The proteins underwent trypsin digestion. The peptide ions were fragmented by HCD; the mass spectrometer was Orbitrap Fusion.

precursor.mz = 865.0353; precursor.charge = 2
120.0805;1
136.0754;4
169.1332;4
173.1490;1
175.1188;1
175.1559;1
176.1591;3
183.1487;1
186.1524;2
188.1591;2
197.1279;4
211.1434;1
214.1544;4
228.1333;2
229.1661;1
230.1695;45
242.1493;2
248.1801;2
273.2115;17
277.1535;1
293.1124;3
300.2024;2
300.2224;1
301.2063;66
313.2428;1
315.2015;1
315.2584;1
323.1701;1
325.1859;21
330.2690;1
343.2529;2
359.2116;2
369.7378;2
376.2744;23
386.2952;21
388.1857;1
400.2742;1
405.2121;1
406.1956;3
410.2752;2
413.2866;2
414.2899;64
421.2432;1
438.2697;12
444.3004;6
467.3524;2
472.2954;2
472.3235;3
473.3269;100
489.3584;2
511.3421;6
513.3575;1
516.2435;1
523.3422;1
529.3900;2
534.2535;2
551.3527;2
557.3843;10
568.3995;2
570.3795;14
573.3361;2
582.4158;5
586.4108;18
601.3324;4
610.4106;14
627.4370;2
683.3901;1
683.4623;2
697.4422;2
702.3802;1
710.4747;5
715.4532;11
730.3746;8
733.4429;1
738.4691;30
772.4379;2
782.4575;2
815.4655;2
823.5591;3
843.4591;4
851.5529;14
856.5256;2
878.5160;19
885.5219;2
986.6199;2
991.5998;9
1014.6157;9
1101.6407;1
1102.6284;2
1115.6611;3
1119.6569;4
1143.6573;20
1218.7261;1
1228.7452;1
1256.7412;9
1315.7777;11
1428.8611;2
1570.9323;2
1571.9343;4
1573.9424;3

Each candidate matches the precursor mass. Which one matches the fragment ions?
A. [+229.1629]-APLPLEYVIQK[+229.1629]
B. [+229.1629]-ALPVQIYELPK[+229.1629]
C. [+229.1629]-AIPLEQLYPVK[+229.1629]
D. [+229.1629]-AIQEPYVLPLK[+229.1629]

B, which is [+229.1629]-ALPVQIYELPK[+229.1629]. The b and y ions that match come to 5 for A, 19 for B, 7 for C and 8 for D.

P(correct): 99%
What each peak is:
  136.0754 immonium Y
  169.1332 int(PV-CO)
  183.1487 int(LP-CO)
  197.1279 int(PV)
  211.1434 int(LP)
  214.1544 int(QI-CO)
  228.1333 int(VQ)
  230.1695 tag ion
  242.1493 int(QI)
  273.2115 a1+
  277.1535 int(IY)
  293.1124 int(YE)
  301.2063 b1+
  325.1859 int(PVQ)
  376.2744 y1+
  386.2952 a2+
  388.1857 int(IYE-H2O)
  405.2121 int(QIY)
  406.1956 int(IYE)
  414.2899 b2+
  438.2697 int(LPVQ)
  473.3269 y2+
  511.3421 b3+
  534.2535 int(QIYE)
  568.3995 y3-H2O+
  582.4158 a4+
  586.4108 y3+
  601.3324 int(PVQIY)
  610.4106 b4+
  697.4422 y4-H2O+
  710.4747 a5+
  715.4532 y4+
  730.3746 int(PVQIYE)
  738.4691 b5+
  823.5591 a6+
  851.5529 b6+
  856.5256 precursor-NH3++
  878.5160 y5+
  986.6199 a7+
  991.5998 y6+
  1014.6157 b7+
  1101.6407 y7-H2O+
  1102.6284 y7-NH3+
  1115.6611 a8+
  1119.6569 y7+
  1143.6573 b8+
  1218.7261 y8+
  1228.7452 a9+
  1256.7412 b9+
  1315.7777 y9+
  1428.8611 y10+